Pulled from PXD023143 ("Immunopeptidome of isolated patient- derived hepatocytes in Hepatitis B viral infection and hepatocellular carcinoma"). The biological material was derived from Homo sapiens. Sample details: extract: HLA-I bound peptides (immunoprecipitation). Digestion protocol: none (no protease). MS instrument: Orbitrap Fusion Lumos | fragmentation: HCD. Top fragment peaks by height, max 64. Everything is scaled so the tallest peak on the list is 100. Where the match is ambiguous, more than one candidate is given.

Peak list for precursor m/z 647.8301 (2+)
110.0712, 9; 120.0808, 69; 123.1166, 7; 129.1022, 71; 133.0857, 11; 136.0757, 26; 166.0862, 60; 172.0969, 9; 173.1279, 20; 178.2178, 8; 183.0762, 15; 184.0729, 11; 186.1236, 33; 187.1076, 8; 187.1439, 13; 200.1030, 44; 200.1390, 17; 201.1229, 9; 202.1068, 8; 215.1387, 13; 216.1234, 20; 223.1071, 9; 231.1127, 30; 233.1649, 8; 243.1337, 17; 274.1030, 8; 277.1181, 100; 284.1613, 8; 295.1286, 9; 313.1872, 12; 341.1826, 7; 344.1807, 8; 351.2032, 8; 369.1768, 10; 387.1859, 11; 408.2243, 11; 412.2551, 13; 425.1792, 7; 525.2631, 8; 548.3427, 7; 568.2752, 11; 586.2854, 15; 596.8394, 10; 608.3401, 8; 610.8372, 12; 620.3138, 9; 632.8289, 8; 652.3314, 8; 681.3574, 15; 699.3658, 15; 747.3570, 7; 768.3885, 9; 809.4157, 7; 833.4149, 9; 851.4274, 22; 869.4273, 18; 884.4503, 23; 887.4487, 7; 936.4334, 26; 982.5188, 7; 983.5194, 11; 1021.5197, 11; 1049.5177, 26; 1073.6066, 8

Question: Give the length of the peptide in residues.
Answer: 12 residues.

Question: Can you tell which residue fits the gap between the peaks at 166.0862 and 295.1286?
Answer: Delta = 129.0424; match: glutamate (E) (residue mass 129.0426).

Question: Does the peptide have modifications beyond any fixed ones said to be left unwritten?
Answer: No, none to report.

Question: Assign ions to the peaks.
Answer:
y1 +F	166.0862
y2 +E	295.1286
b2 +AQ	200.1030
b3 +I	313.1872
b6 +DGT	586.2854
b7 +L	699.3658
b9 +ST	887.4487
y2-H2O	277.1181
b2-NH3	183.0762
b6-H2O	568.2752
b7-H2O	681.3574
b8-H2O	768.3885
b10-H2O	982.5188
internal-DGT	274.1030
internal-TIE	344.1807
internal-IDGT	387.1859
imm F	120.0808

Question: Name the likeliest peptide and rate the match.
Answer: AQIDGTLSTIEF
Probability: 0.99

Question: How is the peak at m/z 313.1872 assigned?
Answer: The ion observed at m/z 313.1872 is b3. It represents the first 3 residues (AQI), charge 1+.

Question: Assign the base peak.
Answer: Assignment for m/z 277.1181: y2-H2O, i.e. the last 2 residues (EF), charge 1+ after loss of water.

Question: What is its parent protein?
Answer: Charged multivesicular body protein 4b (CHMP4B, Q9H444), residues 80 to 91; number of other genes with the same peptide: 1.